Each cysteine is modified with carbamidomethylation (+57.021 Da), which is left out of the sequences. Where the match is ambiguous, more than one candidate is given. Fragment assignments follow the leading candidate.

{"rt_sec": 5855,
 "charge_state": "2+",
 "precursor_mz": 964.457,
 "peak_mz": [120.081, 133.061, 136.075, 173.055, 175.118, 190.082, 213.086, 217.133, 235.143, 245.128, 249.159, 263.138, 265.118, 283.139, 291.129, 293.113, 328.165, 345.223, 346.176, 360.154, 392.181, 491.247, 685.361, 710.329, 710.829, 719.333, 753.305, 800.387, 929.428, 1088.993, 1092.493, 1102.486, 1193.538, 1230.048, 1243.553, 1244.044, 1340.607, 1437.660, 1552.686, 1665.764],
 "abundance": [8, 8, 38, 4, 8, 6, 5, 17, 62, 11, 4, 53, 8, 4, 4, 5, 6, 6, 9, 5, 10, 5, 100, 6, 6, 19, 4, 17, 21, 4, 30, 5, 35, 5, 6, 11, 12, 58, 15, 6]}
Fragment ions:
m/z 685.361: y6
m/z 235.143: a2
m/z 1437.660: y12
m/z 263.138: b2
m/z 136.075: immonium Y
m/z 1193.538: y10
m/z 1092.493: y9
m/z 929.428: y8
m/z 719.333: y12^2
m/z 800.387: y7
m/z 1552.686: y13
m/z 1340.607: b11
m/z 245.128: b2-H2O
m/z 392.181: internal YID
m/z 346.176: internal PFT
m/z 120.081: immonium F
m/z 265.118: internal TY
m/z 175.118: y1
m/z 710.829: y12-H2O^2+i
m/z 328.165: internal PFT-H2O
m/z 1243.553: b10
m/z 1665.764: y14
m/z 345.223: y3
m/z 710.329: y12-H2O^2
m/z 491.247: b4
m/z 360.154: internal DPF
m/z 213.086: internal DP
m/z 293.113: internal YE
m/z 753.305: internal PFTYED
Rank 1: VYIDPFTYEDPNEAVR
Est. probability: 99%
Not ruled out: none
Modifications: none | Chemical formula: C88H126N20O29 | Theoretical neutral mass: 1926.9000 Da | Backbone bonds with an ion: 11 of 15 | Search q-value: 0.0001

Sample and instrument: The sample was prepared from Homo sapiens. Cell lysates (1 mg protein) enriched on multiplexed kinase inhibitor beads (MIB), eluted, reduced, alkylated, trypsin digested, desalted; nanoLC C18 120-min gradient, Orbitrap data-dependent HCD MS/MS. Sample details: strain: hTERT ipn02.3 2lambda Schwann cell line; material: cultured Schwann cells; genotype: NF2 knockout; clone: NF2 knockout clone 3; medium: DMEM with 10% fetal bovine serum; extract: multiplexed kinase inhibitor bead (MIB) enrichment. Digestion protease: trypsin. Fragmentation by HCD; spectra measured on Q Exactive HF.